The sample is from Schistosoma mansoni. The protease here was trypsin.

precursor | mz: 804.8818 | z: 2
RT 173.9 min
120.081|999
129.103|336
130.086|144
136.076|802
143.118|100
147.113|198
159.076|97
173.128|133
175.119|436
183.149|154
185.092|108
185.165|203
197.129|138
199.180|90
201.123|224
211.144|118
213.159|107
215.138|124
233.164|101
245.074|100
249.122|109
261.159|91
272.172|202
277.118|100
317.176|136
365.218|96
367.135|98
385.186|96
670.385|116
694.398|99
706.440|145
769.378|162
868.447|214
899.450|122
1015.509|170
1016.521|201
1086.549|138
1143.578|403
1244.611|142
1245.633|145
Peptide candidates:
1) GSGYTGAFVFNFWR - high, 99%
Molecular formula: C78H101N19O19
Calculated monoisotopic mass: 1607.7521 Da
Explained intensity: 49%
Bond coverage: 7 of 13
Protein: Calpain catalytic domain-containing protein (A0A5K4F2L7)
Neutral mass: 1607.749 Da
Stretches of unproven order: G1-Y4, F10-W13
Annotated peaks: {"120.081": "imm(F)", "136.076": "imm(Y)", "159.076": "int. TG", "175.119": "y(1)", "769.378": "y(5)", "868.447": "y(6)", "1015.509": "y(7)", "1016.521": "y(7) M+1", "1086.549": "y(8)", "1143.578": "y(9)", "1244.611": "y(10)"}